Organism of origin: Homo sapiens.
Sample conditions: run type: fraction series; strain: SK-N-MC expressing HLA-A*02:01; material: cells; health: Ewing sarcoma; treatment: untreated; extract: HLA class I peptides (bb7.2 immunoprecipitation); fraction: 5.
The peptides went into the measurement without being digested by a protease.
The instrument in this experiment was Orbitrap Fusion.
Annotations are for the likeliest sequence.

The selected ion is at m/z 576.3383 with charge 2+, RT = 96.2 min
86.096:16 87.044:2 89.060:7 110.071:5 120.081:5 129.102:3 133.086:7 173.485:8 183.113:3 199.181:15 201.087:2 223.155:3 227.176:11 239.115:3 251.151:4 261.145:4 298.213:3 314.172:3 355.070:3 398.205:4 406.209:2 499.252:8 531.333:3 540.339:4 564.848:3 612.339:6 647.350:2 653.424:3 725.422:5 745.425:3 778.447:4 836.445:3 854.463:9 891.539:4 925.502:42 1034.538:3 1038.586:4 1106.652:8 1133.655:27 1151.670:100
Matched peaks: y(2) +LE at 261.145 | y(3) +H at 398.205 | y(4) +T at 499.252 | y(5) +L at 612.339 | y(6) +L at 725.422 | y(7) +E at 854.463 | y(8) +A at 925.502 | y(9) +L at 1038.586 | b(2) +LL at 227.176 | b(3) +A at 298.213 | b(5) +EL at 540.339 | b(6) +L at 653.424 | b(8) +TH at 891.539 | a(2) at 199.181 | parent at 1151.670 | AE internal at 201.087 | HL-CO internal at 223.155 | TH internal at 239.115 | HL internal at 251.151 | LAE internal at 314.172 | L/I immonium at 86.096 | H immonium at 110.071
Suggested sequence: LLAELLTHLE
Confidence: almost certain
Mods: none | Molecular formula: C53H90N12O16 | Matched intensity: 73% | Protein: FAST kinase domain-containing protein 4 (TBRG4, Q969Z0) | Position in protein: 203-212 | Organism: Homo sapiens